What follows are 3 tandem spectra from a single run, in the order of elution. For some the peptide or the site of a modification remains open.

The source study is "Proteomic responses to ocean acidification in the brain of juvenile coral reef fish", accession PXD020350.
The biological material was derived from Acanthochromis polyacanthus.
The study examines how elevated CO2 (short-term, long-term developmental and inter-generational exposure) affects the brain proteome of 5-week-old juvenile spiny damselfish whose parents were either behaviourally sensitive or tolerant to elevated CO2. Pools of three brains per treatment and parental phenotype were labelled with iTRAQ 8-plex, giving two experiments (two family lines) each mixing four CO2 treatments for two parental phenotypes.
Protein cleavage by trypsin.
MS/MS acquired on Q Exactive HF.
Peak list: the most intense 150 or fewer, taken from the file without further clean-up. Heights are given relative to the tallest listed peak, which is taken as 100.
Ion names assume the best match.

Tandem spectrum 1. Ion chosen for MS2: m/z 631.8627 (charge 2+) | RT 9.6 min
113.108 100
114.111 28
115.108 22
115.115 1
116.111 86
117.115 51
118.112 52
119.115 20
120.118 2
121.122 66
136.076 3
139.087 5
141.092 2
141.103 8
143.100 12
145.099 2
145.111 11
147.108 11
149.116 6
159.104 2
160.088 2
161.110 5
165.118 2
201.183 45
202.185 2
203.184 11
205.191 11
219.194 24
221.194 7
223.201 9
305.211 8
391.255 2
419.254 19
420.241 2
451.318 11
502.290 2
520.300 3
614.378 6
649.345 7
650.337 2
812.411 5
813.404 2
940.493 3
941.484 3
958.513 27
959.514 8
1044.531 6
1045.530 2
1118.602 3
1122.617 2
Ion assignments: none made
Assignment: unknown

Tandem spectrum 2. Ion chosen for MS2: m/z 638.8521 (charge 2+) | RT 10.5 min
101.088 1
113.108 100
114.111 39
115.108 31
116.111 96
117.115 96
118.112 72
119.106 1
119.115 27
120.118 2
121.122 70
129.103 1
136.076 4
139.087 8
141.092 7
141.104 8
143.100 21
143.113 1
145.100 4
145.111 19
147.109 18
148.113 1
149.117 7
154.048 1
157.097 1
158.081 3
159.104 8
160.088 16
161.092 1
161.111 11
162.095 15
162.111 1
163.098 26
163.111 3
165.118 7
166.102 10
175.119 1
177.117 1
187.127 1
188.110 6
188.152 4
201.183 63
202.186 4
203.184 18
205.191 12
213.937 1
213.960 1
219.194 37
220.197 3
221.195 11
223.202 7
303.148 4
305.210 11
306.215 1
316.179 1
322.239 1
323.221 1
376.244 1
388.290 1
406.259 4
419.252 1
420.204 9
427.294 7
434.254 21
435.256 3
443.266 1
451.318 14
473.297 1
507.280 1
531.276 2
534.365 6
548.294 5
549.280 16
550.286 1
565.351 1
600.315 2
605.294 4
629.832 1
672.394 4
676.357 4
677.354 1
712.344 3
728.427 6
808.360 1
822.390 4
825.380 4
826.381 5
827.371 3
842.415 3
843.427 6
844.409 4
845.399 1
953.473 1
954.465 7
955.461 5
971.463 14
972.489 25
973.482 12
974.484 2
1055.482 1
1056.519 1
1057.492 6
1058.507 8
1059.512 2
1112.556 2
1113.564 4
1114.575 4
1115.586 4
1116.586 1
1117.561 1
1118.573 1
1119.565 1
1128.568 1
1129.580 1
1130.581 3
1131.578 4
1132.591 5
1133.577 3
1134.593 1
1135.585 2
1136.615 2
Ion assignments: none made
Assignment: unassigned

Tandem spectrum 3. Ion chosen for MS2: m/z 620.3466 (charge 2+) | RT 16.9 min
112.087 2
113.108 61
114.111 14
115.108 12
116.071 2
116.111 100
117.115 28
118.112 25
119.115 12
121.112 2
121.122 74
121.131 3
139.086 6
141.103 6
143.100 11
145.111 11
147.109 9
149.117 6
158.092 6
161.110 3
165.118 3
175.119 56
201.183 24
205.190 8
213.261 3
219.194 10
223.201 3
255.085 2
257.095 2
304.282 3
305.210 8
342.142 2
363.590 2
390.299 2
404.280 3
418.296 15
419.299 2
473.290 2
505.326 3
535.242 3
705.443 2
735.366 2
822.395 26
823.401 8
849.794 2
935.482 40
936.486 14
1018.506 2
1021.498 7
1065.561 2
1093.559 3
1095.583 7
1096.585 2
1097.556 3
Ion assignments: y1 +R 175.119 | y5 535.242 | y7 +LS 735.366 | y8 +S 822.395 | b1 +(+304.21)-L 418.296 | b2 +S 505.326 | b4 +LS 705.443 | b8 1065.561 | y1-NH3 158.092 | a1 390.299 | imm. R-NH3 112.087 | whole tag 305.210 | tag reporter 113.108 | tag reporter 114.111 | tag reporter 115.108 | tag reporter 116.111 | tag reporter 117.115 | tag reporter 118.112 | tag reporter 119.115 | tag reporter 121.112 | tag reporter 121.122 | b1 M+1 419.299 | y8 M+1 823.401
Assignment: (+304.21)-LSLSSASDR (prob. 55%); anything else (prob. 45%)